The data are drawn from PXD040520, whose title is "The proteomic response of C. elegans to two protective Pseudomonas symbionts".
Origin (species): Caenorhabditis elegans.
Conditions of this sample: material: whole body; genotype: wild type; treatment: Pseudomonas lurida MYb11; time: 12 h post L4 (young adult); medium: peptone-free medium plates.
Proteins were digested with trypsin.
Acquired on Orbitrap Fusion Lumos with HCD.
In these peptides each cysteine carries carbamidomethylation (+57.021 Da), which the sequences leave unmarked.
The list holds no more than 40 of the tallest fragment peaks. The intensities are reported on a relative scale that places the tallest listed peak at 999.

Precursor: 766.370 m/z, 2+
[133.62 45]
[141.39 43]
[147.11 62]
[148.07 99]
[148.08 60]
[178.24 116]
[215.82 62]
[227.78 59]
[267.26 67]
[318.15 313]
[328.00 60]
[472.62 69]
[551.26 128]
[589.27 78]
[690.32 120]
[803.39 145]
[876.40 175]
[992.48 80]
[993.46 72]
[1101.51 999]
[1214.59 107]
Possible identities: {"IGM[Oxidation]LPQWTNEGNR": 0.90}
Molecular formula: C65H102N20O21S; Calculated monoisotopic mass: 1530.7249 Da; Cleavages seen: 5 of 12; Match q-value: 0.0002; Protein: Large ribosomal subunit protein uL3m (mrps-18C, P49404); Residues: 110-122; Precursor neutral mass: 1530.725 Da; Residues the ladder does not order: I1-M3, P5-Q6, N9-R13
Peak annotations: 318.15 -> b3, 551.26 -> y9 2+, 589.27 -> y5, 690.32 -> y6, 876.40 -> y7, 1101.51 -> y9, 1214.59 -> y10